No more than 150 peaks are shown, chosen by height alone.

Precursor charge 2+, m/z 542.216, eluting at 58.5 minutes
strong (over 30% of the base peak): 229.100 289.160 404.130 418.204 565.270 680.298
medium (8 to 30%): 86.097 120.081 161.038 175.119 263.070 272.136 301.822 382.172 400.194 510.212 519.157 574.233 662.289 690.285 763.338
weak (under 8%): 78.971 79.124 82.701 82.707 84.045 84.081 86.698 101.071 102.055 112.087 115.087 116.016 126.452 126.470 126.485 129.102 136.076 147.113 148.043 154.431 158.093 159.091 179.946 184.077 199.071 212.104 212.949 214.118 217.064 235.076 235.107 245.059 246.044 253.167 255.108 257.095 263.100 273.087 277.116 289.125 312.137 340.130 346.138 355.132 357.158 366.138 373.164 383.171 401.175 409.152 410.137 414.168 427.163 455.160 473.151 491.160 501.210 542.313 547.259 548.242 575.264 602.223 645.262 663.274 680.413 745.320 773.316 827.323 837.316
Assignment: C[Pyro-carbamidomethyl]IM[Oxidation]DFENR, leaning
Precursor neutral mass: 1082.417 Da
Peak annotations: imm. E-H2O = 84.045, imm. L/I = 86.097, imm. E = 102.055, imm. R-NH3 = 112.087, a1 = 116.016, imm. F = 120.081, y1-NH3 = 158.093, y1 = 175.119, a2 = 229.100, internal-M[Oxidation]D-CO = 235.076, internal-DF-CO = 235.107, b2 = 257.095, internal-M[Oxidation]D = 263.070, internal-DF = 263.100, y2-NH3 = 272.136, internal-FE = 277.116, y2 = 289.160, b3-CH4SO = 340.130, y6-CH4SO^2 = 382.172, y3-H2O = 400.194, y3-NH3 = 401.175, b3 = 404.130, internal-M[Oxidation]DF = 410.137, y6^2 = 414.168, y3 = 418.204, b4-CH4SO = 455.160, a4 = 491.160, precursor-CH4SO^2 = 510.212, b4 = 519.157, y4-H2O = 547.259, y4-NH3 = 548.242, y4 = 565.270, b5-CH4SO = 602.223, y5-H2O = 662.289, y5-NH3 = 663.274, y5 = 680.298, y6-CH4SO = 763.338, y6 = 827.323

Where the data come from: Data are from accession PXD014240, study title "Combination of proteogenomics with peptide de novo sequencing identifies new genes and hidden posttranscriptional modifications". The specimen is from Sordaria macrospora. Proteins were proteolysed with trypsin.